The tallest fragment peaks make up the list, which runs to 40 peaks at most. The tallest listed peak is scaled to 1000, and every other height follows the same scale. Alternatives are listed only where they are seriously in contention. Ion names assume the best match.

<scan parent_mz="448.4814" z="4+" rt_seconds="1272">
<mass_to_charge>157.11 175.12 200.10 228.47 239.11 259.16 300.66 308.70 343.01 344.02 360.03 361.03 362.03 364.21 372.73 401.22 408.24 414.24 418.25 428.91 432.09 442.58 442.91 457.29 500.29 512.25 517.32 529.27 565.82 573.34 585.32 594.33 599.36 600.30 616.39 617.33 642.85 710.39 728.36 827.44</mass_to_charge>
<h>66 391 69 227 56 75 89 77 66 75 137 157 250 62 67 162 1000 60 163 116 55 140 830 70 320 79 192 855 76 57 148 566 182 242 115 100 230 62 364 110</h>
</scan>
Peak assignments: 573.34 -> y6 | 728.36 -> y14(2+) | 827.44 -> y16(2+) +TP | 239.11 -> b2 +HT
Sequence: HTPQSPFTNHAAAAGRK
P(correct): 0.90
Chemical formula: C77H119N27O23
Precursor mass error: -0.4 ppm
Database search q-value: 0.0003
Protein: Mitochondrial nucleoid-associated protein 1 (MTNAP1, Q9BSJ5)
Position in protein: 438-454
Taxon: Homo sapiens
Neutral mass: 1789.896 Da
Order not shown by the fragments: Q4-A11, A12-K17

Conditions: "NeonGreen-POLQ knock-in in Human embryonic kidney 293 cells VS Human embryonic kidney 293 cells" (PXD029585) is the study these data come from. Sample from Homo sapiens. Experimental condition: strain: HEK-293T; material: nuclear extract; extract: mNeonGreen-Trap immunoprecipitation. Proteolysis: trypsin. Instrument: Orbitrap Exploris 480, HCD.